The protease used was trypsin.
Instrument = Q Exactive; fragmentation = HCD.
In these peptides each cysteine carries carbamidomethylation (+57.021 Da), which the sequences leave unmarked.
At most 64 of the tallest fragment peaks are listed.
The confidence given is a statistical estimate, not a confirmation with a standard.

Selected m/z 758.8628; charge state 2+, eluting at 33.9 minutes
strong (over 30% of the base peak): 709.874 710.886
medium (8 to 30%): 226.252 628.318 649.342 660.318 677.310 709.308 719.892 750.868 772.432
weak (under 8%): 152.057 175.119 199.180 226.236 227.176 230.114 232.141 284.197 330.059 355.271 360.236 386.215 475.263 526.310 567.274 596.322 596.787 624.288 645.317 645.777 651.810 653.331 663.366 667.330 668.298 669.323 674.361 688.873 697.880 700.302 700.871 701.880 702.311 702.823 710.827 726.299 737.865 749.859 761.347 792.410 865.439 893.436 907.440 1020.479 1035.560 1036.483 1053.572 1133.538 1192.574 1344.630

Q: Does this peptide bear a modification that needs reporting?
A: Yes. Mods: phosphorylation on S10.

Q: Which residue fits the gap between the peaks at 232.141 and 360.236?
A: Taking the difference yields 128.095, in agreement with lysine (K), residue mass 128.095.

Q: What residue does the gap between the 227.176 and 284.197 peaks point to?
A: For a gap of 57.021, the match is glycine (G), with residue mass 57.021.

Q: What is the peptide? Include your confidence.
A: LLGVEDEHPS(ph)KGR
Confidence: very strong
Alternatives: none in contention

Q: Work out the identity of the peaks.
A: 175.119 [y1+] | 232.141 [y2+] | 360.236 [y3+] | 624.288 [y5+] | 761.347 [y6+] | 645.777 [y11++] | 227.176 [b2+] | 284.197 [b3+] | 893.436 [b8+] | 526.310 [y5-H3PO4+] | 663.366 [y6-H3PO4+] | 792.410 [y7-H3PO4+] | 907.440 [y8-H3PO4+] | 1036.483 [y9-H3PO4+] | 1192.574 [y11-H3PO4+] | 596.787 [y11-H3PO4++] | 653.331 [y12-H3PO4++] | 199.180 [a2+] | 865.439 [a8+] | 709.874 [parent-H3PO4++] | 749.859 [parent-H2O++]

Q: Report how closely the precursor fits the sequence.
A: The error is +1.8 ppm relative to the theoretical m/z of 758.8614.

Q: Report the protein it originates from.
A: (thale cress) hypothetical protein (At4g37100, A0A178UX01), residues 644 to 656.

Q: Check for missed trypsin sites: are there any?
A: The count is 1, after K11.